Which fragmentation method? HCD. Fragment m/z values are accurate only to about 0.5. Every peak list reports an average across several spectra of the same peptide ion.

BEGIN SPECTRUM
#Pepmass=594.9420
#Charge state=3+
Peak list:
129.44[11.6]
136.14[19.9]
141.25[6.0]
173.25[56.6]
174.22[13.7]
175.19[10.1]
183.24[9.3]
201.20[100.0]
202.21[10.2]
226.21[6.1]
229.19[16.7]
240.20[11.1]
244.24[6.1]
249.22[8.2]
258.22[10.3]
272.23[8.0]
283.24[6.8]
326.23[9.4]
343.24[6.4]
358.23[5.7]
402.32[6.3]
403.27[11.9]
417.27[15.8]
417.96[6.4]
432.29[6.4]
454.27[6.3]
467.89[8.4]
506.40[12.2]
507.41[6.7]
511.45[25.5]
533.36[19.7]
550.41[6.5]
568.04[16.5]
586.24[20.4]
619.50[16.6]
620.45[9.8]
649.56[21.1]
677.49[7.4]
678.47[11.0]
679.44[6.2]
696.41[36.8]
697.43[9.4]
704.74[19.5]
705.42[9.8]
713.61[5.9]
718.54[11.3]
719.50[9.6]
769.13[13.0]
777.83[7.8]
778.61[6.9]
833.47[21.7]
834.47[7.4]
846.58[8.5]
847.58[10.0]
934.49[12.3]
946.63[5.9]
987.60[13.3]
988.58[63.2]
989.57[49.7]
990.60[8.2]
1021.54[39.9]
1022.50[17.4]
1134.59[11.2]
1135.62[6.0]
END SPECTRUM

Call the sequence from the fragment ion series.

Precursor: m/z 594.9420; charge: 3+; neutral mass: 1781.804 Da.

The y series goes from the C-terminus, and its starting value is water plus a proton (19.018):
y1 175.19: +156.17 = R
y2 272.23: +97.04 = P
y? 432.29: +160.06 = a gap that fits C + G (order open)
y? 533.36: +101.07 = T
y? 696.41: +163.05 = Y
y? 833.47: +137.06 = H
y? 934.49: +101.02 = T
y? 1021.54: +87.05 = S
y? 1134.59: +113.05 = L/I
Intact peptide (MH+) less the final y ion: 648.22 = an unassigned stretch

b series | from N-terminus | start H+ (1.007):
b2 229.19: +228.18 = a gap that fits D + L/I, or E + V, or M + P, or N + N (order open)
b3 358.23: +129.04 = E

From b 358.23, y 1134.59 and the neutral mass: 291.00 = a gap that fits K/Q + Y (order open)

These steps get as far as {228.18}E{291.00}LSTHYT{160.06}PR, leaving the gaps open. L stands for leucine or isoleucine, which have the same mass.

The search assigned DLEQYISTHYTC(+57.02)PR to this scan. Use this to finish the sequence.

228.18 Da is DL, whose residues add up to 228.111.
291.00 Da is QY, whose residues add up to 291.122.
160.06 Da is C(+57.02), whose residues add up to 160.031.
Calculated mass 1781.804 Da; observed 1781.804 Da.

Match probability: 99%
Peak identities:
y1: 175.19
y2: 272.23
y3: 432.29
y4: 533.36
y5: 696.41
y6: 833.47
y6++: 417.27
y7: 934.49
y7++: 467.89
y8: 1021.54
y8++: 511.45
y9: 1134.59
y9++: 568.04
y10++: 649.56
y11++: 713.61
y12++: 777.83
b2: 229.19
b3: 358.23
y5-H2O: 678.47
y12-H2O++: 769.13
a2: 201.20
Imm-Y: 136.14
y5 isotope: 697.43
y8 isotope: 1022.50
y9 isotope: 1135.62